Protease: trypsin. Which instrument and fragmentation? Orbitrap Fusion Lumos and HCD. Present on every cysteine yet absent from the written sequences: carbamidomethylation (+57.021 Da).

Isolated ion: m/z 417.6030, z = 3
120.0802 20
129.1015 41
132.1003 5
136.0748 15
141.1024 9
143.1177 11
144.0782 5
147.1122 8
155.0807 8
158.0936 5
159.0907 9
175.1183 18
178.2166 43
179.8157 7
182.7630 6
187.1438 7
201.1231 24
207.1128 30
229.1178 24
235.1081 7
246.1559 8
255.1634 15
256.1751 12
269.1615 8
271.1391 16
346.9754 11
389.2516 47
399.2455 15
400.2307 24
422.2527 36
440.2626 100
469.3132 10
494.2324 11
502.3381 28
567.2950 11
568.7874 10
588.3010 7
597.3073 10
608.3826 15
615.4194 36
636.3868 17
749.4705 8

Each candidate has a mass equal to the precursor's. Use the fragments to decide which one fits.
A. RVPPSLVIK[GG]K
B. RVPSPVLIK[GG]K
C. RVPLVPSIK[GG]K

Candidate B, RVPSPVLIK[GG]K. Matched b and y ions: 6 for A, 9 for B and 5 for C.

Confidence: 0.98
Explained peaks:
- y(1)+ +K, 147.11
- y(2)+ +K[GG], 389.25
- y(3)+ +I, 502.34
- y(4)+ +L, 615.42
- b(2)+ +RV, 256.18
- b(4)+ +PS, 440.26
- b(5)++ +P, 269.16
- b(6)+ +V, 636.39
- b(7)+ +L, 749.47
- y(1)-H2O+, 129.10
- b(2)-NH3++, 120.08
- b(4)-H2O+, 422.25
- int LIK[GG], 469.31